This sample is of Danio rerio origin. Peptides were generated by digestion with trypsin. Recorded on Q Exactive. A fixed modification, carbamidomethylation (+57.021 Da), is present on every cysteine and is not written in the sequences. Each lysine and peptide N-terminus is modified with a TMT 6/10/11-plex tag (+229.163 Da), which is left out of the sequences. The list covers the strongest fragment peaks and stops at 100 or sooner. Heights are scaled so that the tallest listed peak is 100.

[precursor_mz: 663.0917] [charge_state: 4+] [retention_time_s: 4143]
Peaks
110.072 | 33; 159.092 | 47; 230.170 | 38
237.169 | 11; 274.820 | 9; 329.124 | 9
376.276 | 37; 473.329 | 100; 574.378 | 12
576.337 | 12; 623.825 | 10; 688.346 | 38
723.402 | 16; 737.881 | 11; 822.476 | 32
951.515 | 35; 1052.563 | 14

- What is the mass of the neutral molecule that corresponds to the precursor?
  Multiplying (m/z − 1.00728) by 4 gives a neutral mass of 2648.338 Da.

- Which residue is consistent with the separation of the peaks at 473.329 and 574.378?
  Delta = 101.049; match: threonine (T) (residue mass 101.048).

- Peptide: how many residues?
  Length: 19 residues.

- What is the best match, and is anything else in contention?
  AFQFVETHGEVCPASWTPK
Est. probability: 99%

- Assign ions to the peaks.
  110.07,imm H
159.09,imm W
230.17,tag ion
237.17,y2²⁺
376.28,y1
473.33,y2
574.38,y3
576.34,b3
623.83,b9²⁺
688.35,b10²⁺
723.40,b4
737.88,b11²⁺
822.48,b5
951.52,b6
1052.56,b7

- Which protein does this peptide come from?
  Thioredoxin-dependent peroxide reductase, mitochondrial (prdx3, Q5BJB9), residues 213 to 231.

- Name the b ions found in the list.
  b3, b4, b5, b6, b7, b9, b10 and b11.

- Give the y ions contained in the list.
  y1, y2 and y3.

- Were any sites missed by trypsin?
  None were missed.